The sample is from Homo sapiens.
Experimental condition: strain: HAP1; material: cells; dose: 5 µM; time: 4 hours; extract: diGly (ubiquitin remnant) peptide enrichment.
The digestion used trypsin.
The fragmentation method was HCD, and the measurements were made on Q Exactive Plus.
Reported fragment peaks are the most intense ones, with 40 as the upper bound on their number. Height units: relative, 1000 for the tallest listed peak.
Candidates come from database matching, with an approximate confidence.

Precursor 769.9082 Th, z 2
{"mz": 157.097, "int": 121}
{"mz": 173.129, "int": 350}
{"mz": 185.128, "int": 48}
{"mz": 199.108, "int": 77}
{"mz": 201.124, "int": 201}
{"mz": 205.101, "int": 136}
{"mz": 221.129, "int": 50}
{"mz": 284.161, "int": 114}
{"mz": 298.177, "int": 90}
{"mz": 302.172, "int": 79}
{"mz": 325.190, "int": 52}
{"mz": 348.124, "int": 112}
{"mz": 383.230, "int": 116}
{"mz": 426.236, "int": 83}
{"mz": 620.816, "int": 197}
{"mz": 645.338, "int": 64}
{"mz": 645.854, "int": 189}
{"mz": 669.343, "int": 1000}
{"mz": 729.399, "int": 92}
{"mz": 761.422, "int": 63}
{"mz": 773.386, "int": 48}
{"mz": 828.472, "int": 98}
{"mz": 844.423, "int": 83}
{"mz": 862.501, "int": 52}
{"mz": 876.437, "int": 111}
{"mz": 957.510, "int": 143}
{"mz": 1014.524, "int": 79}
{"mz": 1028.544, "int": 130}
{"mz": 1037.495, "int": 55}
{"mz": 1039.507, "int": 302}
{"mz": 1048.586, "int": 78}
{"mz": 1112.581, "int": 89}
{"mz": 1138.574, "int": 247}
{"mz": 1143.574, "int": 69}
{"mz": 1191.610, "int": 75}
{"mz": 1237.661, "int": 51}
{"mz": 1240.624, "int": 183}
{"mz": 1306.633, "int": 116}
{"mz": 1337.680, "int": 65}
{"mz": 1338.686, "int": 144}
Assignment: TVTVVYDDSTGLIR
Match confidence: 0.90
Modified residues: none | Formula: C67H111N17O24 | Calculated monoisotopic mass: 1537.7988 Da | Error: +2.0 ppm | Share of listed intensity explained: 33% | Cleavages seen: 6 of 13 | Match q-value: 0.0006 | Protein's organism: Homo sapiens | Observed mass: 1537.802 Da
Assignments: {"a2": 173.129, "b2": 201.124, "b3-H2O": 284.161, "b3": 302.172, "b4-H2O": 383.230, "y7": 761.422, "y8": 876.437, "y9": 1039.507, "y10": 1138.574, "y11": 1237.661, "y12": 1338.686}